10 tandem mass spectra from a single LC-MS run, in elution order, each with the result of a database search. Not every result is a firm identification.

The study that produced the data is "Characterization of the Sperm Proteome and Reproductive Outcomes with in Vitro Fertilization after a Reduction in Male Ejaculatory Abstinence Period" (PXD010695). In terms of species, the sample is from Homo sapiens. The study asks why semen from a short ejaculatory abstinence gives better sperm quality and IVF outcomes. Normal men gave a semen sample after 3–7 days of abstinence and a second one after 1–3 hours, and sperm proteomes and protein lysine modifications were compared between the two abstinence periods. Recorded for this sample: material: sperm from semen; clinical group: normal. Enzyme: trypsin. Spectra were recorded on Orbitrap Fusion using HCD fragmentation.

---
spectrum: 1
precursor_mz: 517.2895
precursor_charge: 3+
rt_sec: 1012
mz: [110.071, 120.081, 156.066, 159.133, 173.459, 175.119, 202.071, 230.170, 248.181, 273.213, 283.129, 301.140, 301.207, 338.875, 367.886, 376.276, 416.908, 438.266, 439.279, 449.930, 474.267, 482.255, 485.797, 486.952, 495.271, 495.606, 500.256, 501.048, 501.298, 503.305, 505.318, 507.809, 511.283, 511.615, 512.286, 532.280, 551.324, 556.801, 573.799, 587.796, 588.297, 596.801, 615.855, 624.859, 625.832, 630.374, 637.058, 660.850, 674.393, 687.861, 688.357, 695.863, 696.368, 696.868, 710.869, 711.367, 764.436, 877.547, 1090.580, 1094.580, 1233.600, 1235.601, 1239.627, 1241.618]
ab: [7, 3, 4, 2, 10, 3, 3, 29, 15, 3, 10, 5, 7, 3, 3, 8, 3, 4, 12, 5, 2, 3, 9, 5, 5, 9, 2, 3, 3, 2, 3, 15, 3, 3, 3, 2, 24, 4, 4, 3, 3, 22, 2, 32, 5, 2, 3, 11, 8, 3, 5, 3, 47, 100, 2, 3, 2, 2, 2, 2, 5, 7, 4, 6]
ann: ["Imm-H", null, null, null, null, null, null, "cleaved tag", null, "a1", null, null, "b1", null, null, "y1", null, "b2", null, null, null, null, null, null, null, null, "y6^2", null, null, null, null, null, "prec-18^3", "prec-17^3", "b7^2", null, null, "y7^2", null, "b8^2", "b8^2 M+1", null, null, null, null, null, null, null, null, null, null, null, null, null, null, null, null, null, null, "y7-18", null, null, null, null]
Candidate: [TMT6plex]-AHIAQLC[Carbamidomethyl]EK[TMT6plex] with a sodium ion in place of a proton (+21.982 Da); the site is not settled
Chance of being right: 25%
Measured neutral mass: 1548.847 Da

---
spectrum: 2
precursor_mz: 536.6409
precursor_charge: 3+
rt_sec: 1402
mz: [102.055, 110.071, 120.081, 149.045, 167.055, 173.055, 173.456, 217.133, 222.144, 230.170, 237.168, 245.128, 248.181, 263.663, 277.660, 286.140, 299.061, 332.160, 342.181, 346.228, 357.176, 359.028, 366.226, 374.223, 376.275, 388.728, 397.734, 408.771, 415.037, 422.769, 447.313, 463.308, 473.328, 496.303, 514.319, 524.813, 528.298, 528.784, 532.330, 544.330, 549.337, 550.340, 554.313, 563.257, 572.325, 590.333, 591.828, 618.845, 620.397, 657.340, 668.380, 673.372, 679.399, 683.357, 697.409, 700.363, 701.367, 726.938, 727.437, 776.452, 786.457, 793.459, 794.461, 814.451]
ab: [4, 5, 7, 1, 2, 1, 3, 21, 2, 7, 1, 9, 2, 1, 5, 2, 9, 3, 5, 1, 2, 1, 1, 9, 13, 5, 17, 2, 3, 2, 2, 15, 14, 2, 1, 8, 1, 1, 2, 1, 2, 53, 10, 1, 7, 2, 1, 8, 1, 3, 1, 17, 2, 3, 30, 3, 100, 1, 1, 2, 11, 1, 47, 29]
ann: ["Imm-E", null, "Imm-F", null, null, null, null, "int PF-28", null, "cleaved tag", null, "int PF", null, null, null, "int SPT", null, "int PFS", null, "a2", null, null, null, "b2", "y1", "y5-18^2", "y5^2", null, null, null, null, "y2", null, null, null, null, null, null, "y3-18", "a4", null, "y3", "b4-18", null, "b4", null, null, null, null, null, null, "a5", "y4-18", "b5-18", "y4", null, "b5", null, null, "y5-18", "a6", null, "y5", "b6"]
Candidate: [TMT6plex]-GSPTEIPFSSK[TMT6plex]
Chance of being right: 99%
From protein: Sperm acrosome-associated protein 7 (SPACA7, Q96KW9); Measured neutral mass: 1606.901 Da

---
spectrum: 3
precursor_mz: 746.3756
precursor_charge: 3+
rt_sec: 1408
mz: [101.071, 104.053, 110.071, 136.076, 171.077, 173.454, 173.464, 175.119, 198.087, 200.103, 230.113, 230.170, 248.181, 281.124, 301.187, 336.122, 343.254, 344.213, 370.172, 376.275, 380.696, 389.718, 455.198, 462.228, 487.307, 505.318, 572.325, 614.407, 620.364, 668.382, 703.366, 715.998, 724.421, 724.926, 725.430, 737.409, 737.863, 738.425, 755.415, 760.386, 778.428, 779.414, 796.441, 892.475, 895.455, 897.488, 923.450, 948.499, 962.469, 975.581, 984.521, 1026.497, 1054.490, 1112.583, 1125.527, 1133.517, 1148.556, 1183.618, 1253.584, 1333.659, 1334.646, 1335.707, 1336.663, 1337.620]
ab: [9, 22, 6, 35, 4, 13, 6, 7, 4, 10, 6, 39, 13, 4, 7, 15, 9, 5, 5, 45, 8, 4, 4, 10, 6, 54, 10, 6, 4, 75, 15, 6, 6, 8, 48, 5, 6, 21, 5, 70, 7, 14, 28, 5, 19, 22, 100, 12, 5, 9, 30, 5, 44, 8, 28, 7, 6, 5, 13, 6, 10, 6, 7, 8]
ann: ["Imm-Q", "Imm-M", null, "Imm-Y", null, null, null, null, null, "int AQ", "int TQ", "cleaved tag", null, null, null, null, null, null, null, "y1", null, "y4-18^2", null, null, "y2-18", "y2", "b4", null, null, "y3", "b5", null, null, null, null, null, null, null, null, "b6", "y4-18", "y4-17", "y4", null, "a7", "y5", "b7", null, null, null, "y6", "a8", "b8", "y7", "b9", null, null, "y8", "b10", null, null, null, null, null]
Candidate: [TMT6plex]-PGSTMGYMAQSTQYEK[TMT6plex]
Chance of being right: 99%
From protein: A-kinase anchor protein 4 (AKAP4, Q5JQC9); Measured neutral mass: 2236.105 Da

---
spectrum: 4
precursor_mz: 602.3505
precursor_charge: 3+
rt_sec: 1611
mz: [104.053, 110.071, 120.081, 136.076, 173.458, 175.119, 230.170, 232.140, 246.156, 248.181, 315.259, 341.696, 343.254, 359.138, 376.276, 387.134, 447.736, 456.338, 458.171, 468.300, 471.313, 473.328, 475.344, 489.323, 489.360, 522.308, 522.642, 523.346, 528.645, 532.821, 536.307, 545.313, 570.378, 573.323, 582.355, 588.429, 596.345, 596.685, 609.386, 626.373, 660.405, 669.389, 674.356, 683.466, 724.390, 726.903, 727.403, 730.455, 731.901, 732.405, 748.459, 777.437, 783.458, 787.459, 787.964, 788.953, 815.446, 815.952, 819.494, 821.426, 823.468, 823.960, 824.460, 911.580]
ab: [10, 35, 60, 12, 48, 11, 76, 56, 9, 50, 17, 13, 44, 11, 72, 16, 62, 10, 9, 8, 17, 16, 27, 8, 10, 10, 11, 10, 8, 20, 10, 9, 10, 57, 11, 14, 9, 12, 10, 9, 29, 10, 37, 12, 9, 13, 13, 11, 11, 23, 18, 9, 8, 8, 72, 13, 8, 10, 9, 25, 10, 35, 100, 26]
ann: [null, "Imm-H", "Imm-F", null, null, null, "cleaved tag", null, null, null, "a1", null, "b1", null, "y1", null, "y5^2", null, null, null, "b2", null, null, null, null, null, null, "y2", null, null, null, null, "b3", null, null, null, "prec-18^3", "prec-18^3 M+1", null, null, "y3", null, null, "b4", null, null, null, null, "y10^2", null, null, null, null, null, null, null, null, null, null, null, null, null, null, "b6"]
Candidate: [TMT6plex]-IQVLVEPDHFK[TMT6plex] with a sodium ion in place of a proton (+21.982 Da); the site is not settled
Chance of being right: 90%
From protein: Galectin-3 (LGALS3, P17931); Measured neutral mass: 1804.030 Da

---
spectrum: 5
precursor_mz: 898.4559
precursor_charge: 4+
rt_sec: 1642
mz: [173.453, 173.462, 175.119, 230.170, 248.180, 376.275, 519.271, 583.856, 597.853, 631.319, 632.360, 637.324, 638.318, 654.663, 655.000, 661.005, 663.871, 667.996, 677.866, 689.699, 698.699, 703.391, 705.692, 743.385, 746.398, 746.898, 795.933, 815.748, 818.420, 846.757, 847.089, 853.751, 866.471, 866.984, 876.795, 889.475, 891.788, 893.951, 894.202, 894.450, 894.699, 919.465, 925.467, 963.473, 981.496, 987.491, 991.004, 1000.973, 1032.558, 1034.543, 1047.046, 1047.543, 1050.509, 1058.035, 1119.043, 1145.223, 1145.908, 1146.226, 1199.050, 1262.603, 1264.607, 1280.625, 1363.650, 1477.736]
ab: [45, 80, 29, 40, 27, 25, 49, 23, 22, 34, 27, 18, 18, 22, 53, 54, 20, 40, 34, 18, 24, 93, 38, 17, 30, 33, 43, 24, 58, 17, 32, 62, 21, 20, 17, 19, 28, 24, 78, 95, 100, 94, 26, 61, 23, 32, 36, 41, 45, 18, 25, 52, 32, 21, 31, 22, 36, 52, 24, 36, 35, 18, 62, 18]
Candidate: no confident match
Measured neutral mass: 3589.794 Da

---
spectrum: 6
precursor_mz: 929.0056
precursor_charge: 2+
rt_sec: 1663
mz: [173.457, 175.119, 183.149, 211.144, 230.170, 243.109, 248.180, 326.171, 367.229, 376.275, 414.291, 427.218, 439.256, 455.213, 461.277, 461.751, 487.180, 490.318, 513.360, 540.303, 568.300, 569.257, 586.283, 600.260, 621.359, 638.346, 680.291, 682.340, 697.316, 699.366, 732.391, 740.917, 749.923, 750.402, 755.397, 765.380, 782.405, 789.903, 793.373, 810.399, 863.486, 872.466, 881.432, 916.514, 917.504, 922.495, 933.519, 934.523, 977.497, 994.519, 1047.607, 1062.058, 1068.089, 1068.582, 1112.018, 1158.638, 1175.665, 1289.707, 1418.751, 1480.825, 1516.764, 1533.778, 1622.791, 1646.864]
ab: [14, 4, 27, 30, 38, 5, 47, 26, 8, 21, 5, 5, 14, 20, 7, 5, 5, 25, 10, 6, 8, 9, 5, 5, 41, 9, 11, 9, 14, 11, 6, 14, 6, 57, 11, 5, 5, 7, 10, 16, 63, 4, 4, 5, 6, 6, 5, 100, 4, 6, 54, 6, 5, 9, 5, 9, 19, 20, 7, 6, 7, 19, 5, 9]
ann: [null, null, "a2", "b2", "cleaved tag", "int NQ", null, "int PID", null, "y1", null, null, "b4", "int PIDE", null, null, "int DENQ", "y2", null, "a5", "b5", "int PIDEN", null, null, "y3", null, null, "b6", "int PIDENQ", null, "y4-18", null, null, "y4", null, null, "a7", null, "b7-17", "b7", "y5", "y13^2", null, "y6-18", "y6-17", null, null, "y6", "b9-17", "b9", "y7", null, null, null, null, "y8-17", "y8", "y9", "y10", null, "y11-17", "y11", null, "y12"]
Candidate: LPIDENQLALEMNK[TMT6plex]
Chance of being right: 99%
From protein: Neprilysin (MME, P08473); Measured neutral mass: 1855.997 Da

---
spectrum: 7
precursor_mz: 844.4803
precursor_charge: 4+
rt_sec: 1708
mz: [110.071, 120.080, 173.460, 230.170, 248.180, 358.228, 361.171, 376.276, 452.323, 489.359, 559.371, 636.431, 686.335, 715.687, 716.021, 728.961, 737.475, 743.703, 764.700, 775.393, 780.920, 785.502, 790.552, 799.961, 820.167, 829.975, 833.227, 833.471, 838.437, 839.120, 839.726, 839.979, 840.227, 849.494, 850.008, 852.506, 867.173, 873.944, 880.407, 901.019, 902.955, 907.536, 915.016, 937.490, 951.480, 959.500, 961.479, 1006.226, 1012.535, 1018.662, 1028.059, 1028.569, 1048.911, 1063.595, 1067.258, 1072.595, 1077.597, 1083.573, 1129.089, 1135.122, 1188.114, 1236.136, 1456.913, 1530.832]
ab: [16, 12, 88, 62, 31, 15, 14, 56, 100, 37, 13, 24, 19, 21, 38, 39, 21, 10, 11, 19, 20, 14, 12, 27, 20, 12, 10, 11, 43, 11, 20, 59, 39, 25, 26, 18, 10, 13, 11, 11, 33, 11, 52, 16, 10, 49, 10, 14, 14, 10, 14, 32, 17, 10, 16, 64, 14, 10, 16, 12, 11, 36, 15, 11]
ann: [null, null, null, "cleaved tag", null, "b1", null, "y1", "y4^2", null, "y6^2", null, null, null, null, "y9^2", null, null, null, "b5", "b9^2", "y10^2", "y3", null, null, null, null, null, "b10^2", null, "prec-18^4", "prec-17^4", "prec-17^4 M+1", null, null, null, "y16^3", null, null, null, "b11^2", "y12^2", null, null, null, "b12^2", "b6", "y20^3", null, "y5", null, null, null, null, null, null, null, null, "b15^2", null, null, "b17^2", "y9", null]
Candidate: [TMT6plex]-QC[Carbamidomethyl]TGVWNQK[TMT6plex]DELPIEVDLGK[TMT6plex]K[TMT6plex] isolated at M+1
Chance of being right: 99%
From protein: E3 ubiquitin-protein transferase RMND5A (RMND5A, Q9H871); Measured neutral mass: 3373.892 Da (M+1 peak)

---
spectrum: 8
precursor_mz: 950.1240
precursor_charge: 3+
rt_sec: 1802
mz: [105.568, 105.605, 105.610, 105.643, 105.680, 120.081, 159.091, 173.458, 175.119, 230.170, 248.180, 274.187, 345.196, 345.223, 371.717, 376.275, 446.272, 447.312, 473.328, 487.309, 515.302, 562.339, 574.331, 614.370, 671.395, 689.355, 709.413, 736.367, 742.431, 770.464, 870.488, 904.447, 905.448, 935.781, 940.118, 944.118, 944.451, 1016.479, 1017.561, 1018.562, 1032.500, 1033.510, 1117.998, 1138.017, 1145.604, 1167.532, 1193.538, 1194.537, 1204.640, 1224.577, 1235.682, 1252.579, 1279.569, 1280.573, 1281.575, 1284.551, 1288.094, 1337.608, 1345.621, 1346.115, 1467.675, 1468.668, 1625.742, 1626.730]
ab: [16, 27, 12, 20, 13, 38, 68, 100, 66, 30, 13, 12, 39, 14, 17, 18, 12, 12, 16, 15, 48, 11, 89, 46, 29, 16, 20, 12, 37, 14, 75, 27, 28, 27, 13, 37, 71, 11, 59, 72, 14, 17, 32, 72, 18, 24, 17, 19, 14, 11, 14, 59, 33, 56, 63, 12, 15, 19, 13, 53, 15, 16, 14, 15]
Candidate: unassigned
Measured neutral mass: 2847.350 Da

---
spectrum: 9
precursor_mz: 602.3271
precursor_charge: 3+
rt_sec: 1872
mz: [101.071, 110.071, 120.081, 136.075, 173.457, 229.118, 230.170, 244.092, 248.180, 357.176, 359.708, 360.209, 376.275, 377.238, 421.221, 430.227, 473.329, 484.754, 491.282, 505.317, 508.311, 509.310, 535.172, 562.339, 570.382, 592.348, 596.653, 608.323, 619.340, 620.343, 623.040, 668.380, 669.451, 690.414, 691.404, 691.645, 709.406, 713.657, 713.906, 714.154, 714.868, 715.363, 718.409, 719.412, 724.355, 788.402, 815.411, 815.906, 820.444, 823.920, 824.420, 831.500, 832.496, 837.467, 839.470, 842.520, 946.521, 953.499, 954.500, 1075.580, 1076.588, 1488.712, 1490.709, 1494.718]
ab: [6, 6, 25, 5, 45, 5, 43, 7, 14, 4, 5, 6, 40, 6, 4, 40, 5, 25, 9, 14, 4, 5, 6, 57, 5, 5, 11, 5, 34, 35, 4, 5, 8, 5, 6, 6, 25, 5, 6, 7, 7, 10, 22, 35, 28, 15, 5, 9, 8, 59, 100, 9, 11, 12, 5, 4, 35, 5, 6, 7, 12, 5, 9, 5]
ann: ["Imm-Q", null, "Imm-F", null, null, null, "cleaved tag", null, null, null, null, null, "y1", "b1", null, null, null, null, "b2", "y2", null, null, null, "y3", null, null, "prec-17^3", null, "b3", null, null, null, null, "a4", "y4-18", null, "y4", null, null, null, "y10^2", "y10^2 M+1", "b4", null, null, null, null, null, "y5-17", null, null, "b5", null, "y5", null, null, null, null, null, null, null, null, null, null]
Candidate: [TMT6plex]-FNQVLDQFGEK[TMT6plex] and a sodium ion in place of a proton (+21.982 Da), position not fixed by the fragments
Chance of being right: 90%
From protein: 26S proteasome non-ATPase regulatory subunit 3 (PSMD3, O43242); Measured neutral mass: 1803.959 Da

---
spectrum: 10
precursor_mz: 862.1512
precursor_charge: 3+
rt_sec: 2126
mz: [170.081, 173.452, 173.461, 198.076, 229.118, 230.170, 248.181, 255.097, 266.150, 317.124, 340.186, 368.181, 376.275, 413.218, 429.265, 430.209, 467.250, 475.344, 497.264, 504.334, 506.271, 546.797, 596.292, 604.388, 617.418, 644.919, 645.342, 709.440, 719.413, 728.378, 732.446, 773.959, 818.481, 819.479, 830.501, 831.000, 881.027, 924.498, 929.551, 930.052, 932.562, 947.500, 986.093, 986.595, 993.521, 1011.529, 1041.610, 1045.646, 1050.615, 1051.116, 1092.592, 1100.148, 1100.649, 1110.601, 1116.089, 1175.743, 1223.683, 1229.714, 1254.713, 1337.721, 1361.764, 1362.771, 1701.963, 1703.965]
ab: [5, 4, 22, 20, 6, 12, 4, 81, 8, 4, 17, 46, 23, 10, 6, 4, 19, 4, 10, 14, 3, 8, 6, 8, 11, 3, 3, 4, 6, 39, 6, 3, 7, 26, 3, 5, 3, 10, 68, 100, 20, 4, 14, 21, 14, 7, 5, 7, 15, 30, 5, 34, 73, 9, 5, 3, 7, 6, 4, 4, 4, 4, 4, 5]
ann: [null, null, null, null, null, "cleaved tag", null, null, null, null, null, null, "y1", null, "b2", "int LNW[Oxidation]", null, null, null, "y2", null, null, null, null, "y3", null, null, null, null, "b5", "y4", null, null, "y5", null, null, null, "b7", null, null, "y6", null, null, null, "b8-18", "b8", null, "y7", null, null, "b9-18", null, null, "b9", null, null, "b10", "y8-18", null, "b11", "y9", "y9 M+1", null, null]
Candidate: [TMT6plex]-QAPSDPVSVLNW[Oxidation]LLSDLQK[TMT6plex]
Chance of being right: 90%
From protein: A-kinase anchor protein 4 (AKAP4, Q5JQC9); Measured neutral mass: 2583.432 Da